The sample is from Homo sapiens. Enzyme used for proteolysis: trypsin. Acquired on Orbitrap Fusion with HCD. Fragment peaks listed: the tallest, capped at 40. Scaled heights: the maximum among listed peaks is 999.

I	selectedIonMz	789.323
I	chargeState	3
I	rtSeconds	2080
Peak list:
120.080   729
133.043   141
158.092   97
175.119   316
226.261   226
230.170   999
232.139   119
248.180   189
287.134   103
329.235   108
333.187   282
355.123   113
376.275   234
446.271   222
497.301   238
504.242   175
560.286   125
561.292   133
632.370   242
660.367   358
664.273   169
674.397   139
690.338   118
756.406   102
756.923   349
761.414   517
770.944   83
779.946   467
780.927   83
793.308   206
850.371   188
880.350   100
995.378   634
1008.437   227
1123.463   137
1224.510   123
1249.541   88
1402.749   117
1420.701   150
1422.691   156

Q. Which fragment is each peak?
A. 230.17 whole tag, 120.08 imm. F, 995.38 b6, 175.12 y1, 333.19 y3, 1008.44 y9, 446.27 y4, 793.31 b4, 850.37 y7, 504.24 b2, 664.27 b3, 133.04 imm. C(cam), 1123.46 y10, 561.29 y5, 1224.51 y11, 232.14 y2, 690.34 y6, 880.35 b5, 158.09 y1-NH3

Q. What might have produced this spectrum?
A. [TMT6plex]-C[Carbamidomethyl]NC[Carbamidomethyl]ESDFTDGTC[Carbamidomethyl]EDLTGR (almost certain, 99%)

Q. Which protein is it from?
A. Laminin subunit alpha-5 (LAMA5, O15230), residues 429 to 446.

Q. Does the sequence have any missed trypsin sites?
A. None.